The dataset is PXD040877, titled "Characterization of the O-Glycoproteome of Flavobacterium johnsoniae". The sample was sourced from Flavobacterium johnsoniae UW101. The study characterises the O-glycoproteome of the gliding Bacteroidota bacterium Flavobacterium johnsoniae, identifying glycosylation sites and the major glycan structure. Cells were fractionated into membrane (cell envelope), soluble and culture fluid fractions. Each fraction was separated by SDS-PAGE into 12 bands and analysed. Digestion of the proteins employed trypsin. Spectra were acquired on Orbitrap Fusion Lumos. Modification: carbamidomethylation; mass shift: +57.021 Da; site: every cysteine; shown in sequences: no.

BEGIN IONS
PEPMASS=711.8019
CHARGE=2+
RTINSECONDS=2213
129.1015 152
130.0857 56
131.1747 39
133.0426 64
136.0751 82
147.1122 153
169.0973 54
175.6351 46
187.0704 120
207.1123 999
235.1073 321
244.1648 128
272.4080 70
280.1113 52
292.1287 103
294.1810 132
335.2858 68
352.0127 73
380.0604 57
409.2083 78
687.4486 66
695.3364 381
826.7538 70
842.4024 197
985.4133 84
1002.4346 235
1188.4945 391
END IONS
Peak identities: 147.1122 y1 +K | 294.1810 y2 +F | 409.2083 y3 +D | 695.3364 y6 +GTQ | 842.4024 y7 +F | 1002.4346 y8 +C | 1188.4945 y10 +GE | 235.1073 b2 +SF | 292.1287 b3 +G | 129.1015 y1-H2O | 130.0857 y1-NH3 | 985.4133 y8-NH3 | 207.1123 a2 | 187.0704 int(GE) | 133.0426 C(cam) immonium
Assignment: SFGECFGTQDFK
Est. probability: 99%
Modified residues: only the fixed ones
Elemental formula: C63H87N15O21S